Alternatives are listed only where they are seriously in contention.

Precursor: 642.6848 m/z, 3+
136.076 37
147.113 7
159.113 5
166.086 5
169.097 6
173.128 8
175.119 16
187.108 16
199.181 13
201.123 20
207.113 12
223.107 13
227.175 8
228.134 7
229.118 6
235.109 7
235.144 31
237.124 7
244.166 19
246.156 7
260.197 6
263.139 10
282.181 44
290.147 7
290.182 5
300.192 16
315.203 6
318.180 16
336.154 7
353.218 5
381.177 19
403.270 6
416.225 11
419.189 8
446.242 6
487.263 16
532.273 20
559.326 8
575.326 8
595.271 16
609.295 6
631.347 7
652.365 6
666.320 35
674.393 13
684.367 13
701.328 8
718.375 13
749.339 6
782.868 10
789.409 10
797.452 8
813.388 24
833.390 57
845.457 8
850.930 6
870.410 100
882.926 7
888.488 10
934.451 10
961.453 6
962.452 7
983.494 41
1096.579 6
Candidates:
1. FGLIQPPADVDVVM(ox)IAPK	good
Modified residues: oxidation on M14; Molecular formula: C89H144N20O25S; Error: -0.3 ppm; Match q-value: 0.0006; Precursor neutral mass: 1925.033 Da; Order not shown by the fragments: F1-L3, I4-Q5, P6-V10, D11-V12, M14-I15
Peak labels: 147.113 y1, 244.166 y2, 315.203 y3, 575.326 y5, 674.393 y6, 888.488 y8, 684.367 y13 2+, 318.180 b3, 559.326 b5, 652.365 y13-CH4SO 2+

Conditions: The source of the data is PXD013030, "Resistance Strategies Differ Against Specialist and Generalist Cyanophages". Proteolytic enzyme: trypsin. Recorded with HCD fragmentation (instrument: Q Exactive).